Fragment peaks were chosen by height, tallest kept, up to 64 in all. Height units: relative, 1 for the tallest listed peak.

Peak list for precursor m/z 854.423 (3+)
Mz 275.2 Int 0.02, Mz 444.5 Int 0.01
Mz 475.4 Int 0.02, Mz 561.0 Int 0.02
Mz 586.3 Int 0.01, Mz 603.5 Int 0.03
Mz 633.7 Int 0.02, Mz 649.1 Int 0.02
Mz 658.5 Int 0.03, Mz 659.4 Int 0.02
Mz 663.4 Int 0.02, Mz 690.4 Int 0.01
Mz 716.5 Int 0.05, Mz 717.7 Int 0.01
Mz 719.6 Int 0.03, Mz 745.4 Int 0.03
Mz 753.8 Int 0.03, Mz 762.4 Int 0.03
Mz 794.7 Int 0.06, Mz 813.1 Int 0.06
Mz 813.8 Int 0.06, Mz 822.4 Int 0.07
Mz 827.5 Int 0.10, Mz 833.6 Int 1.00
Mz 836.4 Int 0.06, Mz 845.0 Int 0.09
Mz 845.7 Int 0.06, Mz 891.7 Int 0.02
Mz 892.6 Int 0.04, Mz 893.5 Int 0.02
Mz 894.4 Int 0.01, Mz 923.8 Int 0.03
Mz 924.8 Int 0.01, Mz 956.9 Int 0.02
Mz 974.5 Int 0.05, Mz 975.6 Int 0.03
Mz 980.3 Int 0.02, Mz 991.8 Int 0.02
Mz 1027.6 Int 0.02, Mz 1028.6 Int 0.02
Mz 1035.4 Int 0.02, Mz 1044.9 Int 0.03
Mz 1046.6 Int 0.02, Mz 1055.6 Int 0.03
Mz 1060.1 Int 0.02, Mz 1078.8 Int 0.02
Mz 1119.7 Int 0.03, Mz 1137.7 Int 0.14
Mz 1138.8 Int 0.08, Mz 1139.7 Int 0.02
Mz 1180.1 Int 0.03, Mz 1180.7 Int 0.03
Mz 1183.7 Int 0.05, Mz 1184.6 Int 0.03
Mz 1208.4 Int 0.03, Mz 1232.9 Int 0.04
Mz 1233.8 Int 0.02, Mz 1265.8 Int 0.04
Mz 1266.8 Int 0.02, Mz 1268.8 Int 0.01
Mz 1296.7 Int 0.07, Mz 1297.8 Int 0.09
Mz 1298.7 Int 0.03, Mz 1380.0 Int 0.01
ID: SRAEAE[Methyl]SM[Oxidation]YQIKYEELQSLAGK
Estimated probability: 50%
Other possibilities: SRAE[Methyl]AESM[Oxidation]YQIKYEELQSLAGK - 25%; SR[Methyl]AEAESM[Oxidation]YQIKYEELQSLAGK - 10%; something unlisted - 15%
The fragments leave the site open.
Protein: Keratin, type II cytoskeletal 8 (KRT8, P05787) | Precursor neutral mass: 2560.247 Da
Peak labels under the best match: 475.4 (y5+), 603.5 (y6+), 633.7 (y11++), 658.5 (b6+), 659.4 (b6+ M+1), 716.5 (y7+), 717.7 (y7+ M+1), 745.4 (b7+), 794.7 (b13++), 827.5 (y8-H2O+), 845.7 (y8+), 892.6 (b8+), 893.5 (b8+ M+1), 923.8 (b15++), 974.5 (y9+), 975.6 (y9+ M+1), 980.3 (b16++), 1055.6 (b9+), 1119.7 (y10-H2O+), 1137.7 (y10+), 1138.8 (y10+ M+1), 1183.7 (b10+), 1184.6 (b10+ M+1), 1208.4 (b21++), 1265.8 (y11+), 1266.8 (y11+ M+1), 1296.7 (b11+)

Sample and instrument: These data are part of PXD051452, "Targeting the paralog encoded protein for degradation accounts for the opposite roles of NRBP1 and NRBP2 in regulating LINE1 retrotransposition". organism=Homo sapiens. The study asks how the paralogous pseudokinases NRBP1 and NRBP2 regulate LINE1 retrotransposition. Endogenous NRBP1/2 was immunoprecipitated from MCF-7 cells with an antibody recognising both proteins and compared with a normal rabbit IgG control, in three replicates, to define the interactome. Sample conditions: strain: MCF-7; material: cells; extract: immunoprecipitate, in-gel trypsin digest. Enzyme used for proteolysis: trypsin. Fragments were measured at unit resolution, so match them within 0.5 m/z.